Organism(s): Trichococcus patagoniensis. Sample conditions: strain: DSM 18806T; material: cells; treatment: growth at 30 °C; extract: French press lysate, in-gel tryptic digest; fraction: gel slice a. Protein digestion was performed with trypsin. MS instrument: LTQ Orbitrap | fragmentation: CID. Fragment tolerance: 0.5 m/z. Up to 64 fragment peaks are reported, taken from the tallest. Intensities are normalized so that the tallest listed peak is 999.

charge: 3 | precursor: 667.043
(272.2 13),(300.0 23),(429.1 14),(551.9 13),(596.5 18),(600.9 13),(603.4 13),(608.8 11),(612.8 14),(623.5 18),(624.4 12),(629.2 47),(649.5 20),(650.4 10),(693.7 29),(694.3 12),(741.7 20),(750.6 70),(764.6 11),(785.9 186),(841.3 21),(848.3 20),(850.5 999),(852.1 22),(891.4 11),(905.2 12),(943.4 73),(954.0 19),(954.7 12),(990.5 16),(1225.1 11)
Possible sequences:
  IWEALPVVTVETTVDKAK, probability 90%
Chemical formula: C92H151N21O28
Intensity explained: 82%
Bond coverage: 6 of 17
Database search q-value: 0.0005
Source protein: Alanine--tRNA ligase (alaS, A0A2T5IR94)
Residues whose order the peaks leave open: P6-T9, V10-K18
Fragment annotation: 300.0 -> b2; 629.2 -> y17+++; 693.7 -> y13++; 750.6 -> y14++; 785.9 -> y15++; 841.3 -> y16-H2O++; 850.5 -> y16++; 943.4 -> y17++; 990.5 -> y9